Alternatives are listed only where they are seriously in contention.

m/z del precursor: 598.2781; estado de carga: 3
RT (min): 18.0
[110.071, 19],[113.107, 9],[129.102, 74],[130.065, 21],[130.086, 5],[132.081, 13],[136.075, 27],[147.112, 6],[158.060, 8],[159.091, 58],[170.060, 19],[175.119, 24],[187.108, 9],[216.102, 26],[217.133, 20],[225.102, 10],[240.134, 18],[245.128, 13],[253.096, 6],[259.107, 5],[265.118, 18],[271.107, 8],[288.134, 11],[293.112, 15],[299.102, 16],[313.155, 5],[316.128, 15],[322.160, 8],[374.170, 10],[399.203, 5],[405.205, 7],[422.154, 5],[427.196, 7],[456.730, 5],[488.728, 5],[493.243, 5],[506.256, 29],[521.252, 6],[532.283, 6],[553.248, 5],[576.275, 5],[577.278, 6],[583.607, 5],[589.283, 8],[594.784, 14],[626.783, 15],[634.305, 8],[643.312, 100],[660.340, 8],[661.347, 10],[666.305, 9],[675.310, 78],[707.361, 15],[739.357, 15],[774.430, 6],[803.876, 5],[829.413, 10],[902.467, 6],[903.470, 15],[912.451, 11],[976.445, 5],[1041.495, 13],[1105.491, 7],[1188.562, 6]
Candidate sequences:
#1 WEKPFEM[+15.9949]K[+58.0055]HTTER [likely]
Peak assignments: 175.119 -> y1+; 405.205 -> y3+; 506.256 -> y4+; 643.312 -> y5+; 322.160 -> y5++; 829.413 -> y6+; 976.445 -> y7+; 488.728 -> y7++; 1105.491 -> y8+; 553.248 -> y8++; 626.783 -> y9++; 675.310 -> y10++; 739.357 -> y11++; 493.243 -> y11+++; 803.876 -> y12++; 316.128 -> b2+; 313.155 -> y5-H2O++; 912.451 -> y7-CH4SO+; 456.730 -> y7-CH4SO++; 1041.495 -> y8-CH4SO+; 521.252 -> y8-CH4SO++; 1188.562 -> y9-CH4SO+; 594.784 -> y9-CH4SO++; 666.305 -> y10-H2O++; 707.361 -> y11-CH4SO++; 427.196 -> b3-NH3+; 288.134 -> a2+; 217.133 -> internal PF-CO; 245.128 -> internal PF; 374.170 -> internal PFE; 110.071 -> H immonium; 159.091 -> W immonium

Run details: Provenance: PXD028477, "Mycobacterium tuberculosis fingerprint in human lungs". Organisms in this study: Homo sapiens and Mycobacterium tuberculosis H37Rv. Conditions of this sample: material: exhaled breath condensate; extract: total protein, trypsin digest. Protease for the digest: trypsin. What were the spectra measured on? Q Exactive HF-X.